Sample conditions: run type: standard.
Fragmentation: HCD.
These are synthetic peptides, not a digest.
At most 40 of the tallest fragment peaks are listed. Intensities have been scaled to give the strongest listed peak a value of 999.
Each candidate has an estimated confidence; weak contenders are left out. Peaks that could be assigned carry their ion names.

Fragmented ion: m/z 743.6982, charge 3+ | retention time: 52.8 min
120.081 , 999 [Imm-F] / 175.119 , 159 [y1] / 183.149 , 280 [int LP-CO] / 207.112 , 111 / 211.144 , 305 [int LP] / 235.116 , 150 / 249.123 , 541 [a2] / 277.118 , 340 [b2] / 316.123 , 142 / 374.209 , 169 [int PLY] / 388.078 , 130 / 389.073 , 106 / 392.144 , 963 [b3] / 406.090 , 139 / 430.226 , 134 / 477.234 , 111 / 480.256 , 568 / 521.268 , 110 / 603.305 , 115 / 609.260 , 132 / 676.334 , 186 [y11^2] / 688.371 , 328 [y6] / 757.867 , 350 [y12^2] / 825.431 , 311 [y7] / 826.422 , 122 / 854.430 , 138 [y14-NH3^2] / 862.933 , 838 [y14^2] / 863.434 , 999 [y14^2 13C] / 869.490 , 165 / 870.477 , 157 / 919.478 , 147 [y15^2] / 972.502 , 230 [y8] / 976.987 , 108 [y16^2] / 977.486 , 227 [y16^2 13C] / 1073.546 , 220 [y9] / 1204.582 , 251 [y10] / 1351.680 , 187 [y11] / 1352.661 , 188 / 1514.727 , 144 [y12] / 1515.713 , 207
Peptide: FEDLPLYFMTFHGQQSIR [near certain]
Precursor mass error: +0.1 ppm
Share of listed intensity explained: 75%
Residues the ladder does not order: F1-E2, P5-L6, G13-I17